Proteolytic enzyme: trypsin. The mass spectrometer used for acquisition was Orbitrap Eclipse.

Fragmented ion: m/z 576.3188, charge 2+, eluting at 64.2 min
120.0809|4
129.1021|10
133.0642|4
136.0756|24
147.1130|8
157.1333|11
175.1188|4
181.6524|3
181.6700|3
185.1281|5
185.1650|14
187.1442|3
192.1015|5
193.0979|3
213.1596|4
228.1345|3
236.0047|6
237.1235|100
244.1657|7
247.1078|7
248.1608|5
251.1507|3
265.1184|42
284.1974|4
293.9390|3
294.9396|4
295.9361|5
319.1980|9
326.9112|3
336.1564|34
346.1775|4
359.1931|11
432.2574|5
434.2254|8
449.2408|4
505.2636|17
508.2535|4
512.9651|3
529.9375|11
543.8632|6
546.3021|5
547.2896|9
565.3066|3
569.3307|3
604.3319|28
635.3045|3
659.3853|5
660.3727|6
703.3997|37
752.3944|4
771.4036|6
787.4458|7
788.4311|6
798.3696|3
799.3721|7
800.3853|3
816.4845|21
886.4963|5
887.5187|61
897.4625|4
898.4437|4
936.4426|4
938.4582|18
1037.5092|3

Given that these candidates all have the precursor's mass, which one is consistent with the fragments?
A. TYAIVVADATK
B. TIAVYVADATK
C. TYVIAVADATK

Answer: A

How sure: 0.99
Marked peaks: 147.11 is y1 | 248.16 is y2 | 319.20 is y3 | 434.23 is y4 | 505.26 is y5 | 604.33 is y6 | 703.40 is y7 | 816.48 is y8 | 887.52 is y9 | 265.12 is b2 | 336.16 is b3 | 449.24 is b4 | 129.10 is y1-H2O | 247.11 is b2-H2O | 237.12 is a2 | 157.13 is internal-AI-CO | 185.13 is internal-AI | 185.17 is internal-IV-CO | 213.16 is internal-IV | 284.20 is internal-AIV | 136.08 is Imm-Y